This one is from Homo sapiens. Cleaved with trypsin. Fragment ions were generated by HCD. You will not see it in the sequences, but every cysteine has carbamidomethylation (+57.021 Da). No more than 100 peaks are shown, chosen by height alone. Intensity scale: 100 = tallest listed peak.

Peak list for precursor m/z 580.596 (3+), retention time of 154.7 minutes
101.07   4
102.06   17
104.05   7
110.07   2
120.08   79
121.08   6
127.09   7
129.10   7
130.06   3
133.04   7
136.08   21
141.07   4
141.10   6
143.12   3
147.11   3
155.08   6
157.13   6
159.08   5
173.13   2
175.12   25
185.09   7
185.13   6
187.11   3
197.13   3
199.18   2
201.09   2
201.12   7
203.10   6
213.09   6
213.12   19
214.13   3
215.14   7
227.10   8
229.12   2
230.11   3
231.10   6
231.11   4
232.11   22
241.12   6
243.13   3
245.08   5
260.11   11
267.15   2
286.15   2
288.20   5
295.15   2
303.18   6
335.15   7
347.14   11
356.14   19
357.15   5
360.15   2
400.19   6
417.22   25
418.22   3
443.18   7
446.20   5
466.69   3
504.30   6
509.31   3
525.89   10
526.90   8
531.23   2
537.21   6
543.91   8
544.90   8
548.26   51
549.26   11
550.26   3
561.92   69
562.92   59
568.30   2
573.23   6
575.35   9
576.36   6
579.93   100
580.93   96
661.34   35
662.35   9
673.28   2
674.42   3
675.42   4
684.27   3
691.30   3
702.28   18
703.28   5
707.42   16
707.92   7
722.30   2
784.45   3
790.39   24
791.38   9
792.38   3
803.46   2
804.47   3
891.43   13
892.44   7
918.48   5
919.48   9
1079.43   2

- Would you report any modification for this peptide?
  No, there is none to report.

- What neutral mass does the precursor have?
  1738.766 Da; that is (m/z − 1.00728) times 3.

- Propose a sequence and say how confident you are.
  CVSPEEFTEIMNQR, secure, 99%

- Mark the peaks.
  - immonium Q, 101.07
- immonium E, 102.06
- immonium M, 104.05
- immonium F, 120.08
- immonium F isotope, 121.08
- a1, 133.04
- y1, 175.12
- int(SP), 185.09
- int(VS), 187.11
- int(TE-CO), 203.10
- int(TE-H2O), 213.09
- int(EI-CO), 215.14
- int(PE), 227.10
- int(TE), 231.10
- a2, 232.11
- int(EI), 243.13
- b2, 260.11
- y2-NH3, 286.15
- y2, 303.18
- b3, 347.14
- int(PEE), 356.14
- int(PEE) isotope, 357.15
- y3-NH3, 400.19
- y3, 417.22
- y3 isotope, 418.22
- int(SPEE), 443.18
- y4-NH3, 531.23
- y4, 548.26
- y4 isotope, 549.26
- b5, 573.23
- y5, 661.34
- y5 isotope, 662.35
- b6-H2O, 684.27
- b6, 702.28
- b6 isotope, 703.28
- y6, 790.39
- y6 isotope, 791.38
- y7, 891.43
- y7 isotope, 892.44
- b9, 1079.43

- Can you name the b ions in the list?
  b2, b3, b5, b6 and b9.

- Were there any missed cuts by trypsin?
  Zero missed sites.

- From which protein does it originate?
  Hydroxymethylglutaryl-CoA synthase, mitochondrial (HMGCS2, P54868), residues 454 to 467.